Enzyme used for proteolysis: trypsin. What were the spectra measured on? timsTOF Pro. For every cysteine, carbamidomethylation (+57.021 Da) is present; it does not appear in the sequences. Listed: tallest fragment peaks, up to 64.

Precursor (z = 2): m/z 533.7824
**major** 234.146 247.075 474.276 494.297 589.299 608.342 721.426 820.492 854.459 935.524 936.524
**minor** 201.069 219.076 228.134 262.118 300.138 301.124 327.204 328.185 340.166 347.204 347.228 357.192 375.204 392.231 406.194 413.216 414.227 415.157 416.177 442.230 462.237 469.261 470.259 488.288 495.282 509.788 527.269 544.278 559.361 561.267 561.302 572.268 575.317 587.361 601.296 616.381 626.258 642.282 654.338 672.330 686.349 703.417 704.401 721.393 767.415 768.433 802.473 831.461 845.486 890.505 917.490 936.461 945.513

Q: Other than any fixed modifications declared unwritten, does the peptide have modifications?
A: No modification to report.

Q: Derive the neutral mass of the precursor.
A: 1065.550 Da. Working: subtract the proton mass 1.00728 from the m/z, then multiply by 2.

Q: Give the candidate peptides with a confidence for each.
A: MDVINFISK - very high, 99%

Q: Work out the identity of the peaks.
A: y2 234.146, y3 347.228, y4 494.297, y5 608.342, y6 721.426, y7 820.492, y8 935.524, b2 247.075, y6-18 703.417, y6-17 704.401, y7-18 802.473, a2 219.076, int(IN) 228.134, int(NF) 262.118, int(VIN) 327.204, int(DVI) 328.185, int(INF) 375.204, int(DVIN) 442.230, int(NFIS) 462.237, int(VINF) 474.276, int(INFI) 488.288

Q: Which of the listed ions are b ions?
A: b2.